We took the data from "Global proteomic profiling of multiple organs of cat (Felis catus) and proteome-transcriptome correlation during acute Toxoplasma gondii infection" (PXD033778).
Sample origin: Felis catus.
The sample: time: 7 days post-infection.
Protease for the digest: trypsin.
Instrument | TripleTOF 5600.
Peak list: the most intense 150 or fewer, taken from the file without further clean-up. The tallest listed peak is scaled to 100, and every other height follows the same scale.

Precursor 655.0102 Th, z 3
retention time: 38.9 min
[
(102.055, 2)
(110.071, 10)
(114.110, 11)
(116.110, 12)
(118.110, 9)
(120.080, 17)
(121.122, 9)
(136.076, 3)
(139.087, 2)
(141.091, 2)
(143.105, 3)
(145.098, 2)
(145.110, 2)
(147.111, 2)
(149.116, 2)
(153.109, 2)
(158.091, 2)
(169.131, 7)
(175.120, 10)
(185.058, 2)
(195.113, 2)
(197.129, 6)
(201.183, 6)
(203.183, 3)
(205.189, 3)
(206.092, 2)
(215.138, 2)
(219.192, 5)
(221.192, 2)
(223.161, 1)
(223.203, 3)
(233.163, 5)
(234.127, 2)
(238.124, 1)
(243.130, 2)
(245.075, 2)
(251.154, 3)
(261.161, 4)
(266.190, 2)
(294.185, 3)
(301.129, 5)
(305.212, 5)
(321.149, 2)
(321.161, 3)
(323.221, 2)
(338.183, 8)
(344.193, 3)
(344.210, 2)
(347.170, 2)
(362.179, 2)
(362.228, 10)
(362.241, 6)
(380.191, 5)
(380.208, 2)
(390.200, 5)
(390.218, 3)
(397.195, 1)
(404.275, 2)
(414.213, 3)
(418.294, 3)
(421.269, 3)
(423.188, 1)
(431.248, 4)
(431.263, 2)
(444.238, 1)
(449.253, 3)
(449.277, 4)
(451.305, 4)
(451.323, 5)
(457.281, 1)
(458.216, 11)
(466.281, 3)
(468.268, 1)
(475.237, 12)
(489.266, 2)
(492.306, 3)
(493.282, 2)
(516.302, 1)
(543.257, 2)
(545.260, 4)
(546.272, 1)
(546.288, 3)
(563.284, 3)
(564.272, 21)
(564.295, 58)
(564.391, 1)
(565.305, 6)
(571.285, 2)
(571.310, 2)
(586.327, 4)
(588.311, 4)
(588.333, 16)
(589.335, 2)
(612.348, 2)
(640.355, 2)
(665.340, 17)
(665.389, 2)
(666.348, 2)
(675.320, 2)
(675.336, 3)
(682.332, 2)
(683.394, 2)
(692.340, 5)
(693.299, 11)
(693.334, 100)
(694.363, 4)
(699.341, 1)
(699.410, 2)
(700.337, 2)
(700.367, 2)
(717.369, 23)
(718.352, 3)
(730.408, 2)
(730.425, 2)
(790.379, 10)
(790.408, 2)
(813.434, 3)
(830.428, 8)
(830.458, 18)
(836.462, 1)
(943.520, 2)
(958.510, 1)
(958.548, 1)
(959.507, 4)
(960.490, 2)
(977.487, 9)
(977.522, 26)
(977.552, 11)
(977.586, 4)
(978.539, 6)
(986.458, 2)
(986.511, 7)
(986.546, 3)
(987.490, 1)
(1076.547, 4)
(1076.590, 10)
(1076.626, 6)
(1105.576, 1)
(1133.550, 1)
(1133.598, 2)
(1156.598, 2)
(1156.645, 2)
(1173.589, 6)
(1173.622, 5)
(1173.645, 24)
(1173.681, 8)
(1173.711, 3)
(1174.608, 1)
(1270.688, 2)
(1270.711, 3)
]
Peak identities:
m/z 175.120: y1
m/z 338.183: y2
m/z 475.237: y3
m/z 238.124: y3++
m/z 588.333: y4
m/z 717.369: y5
m/z 830.458: y6
m/z 977.522: y7
m/z 489.266: y7++
m/z 1076.590: y8
m/z 1173.645: y9
m/z 1270.688: y10
m/z 700.367: y11++
m/z 362.228: b1
m/z 564.295: b3
m/z 693.334: b4
m/z 790.379: b5
m/z 986.511: b7
m/z 1133.598: b8
m/z 813.434: b12++
m/z 158.091: y1-NH3
m/z 321.161: y2-NH3
m/z 458.216: y3-NH3
m/z 571.310: y4-NH3
m/z 700.337: y5-NH3
m/z 959.507: y7-H2O
m/z 960.490: y7-NH3
m/z 1156.598: y9-NH3
m/z 431.248: b2-H2O
m/z 546.288: b3-H2O
m/z 675.336: b4-H2O
m/z 421.269: a2
m/z 665.340: a4
m/z 958.510: a7
m/z 195.113: PP internal
m/z 197.129: PV internal
m/z 245.075: DE internal
m/z 261.161: FL internal
m/z 301.129: HY internal
m/z 380.191: EIH internal
m/z 390.200: FLE internal
m/z 414.213: IHY internal
m/z 457.281: PVFL internal
m/z 493.282: LEIH internal
m/z 543.257: EIHY internal
m/z 586.327: PVFLE internal
m/z 699.410: PVFLEI internal
m/z 102.055: imm(E)
m/z 110.071: imm(H)
m/z 136.076: imm(Y)
m/z 305.212: tag ion
m/z 114.110: reporter
m/z 116.110: reporter
m/z 118.110: reporter
m/z 121.122: reporter
m/z 589.335: y4 iso1
m/z 666.348: a4 iso1
Sequences that fit:
- [+304.2054]-GSDEPPVFLEIHYR, almost certain
Modified residues: an iTRAQ 8-plex tag on the N-terminus
Elemental formula: C83[13C]7H135N22[15N]O26
Theoretical neutral mass: 1962.0154 Da
Precursor mass error: -3.4 ppm
Backbone bonds with an ion: 12 of 13
Protein's organism: Felis catus
Precursor neutral mass: 1962.009 Da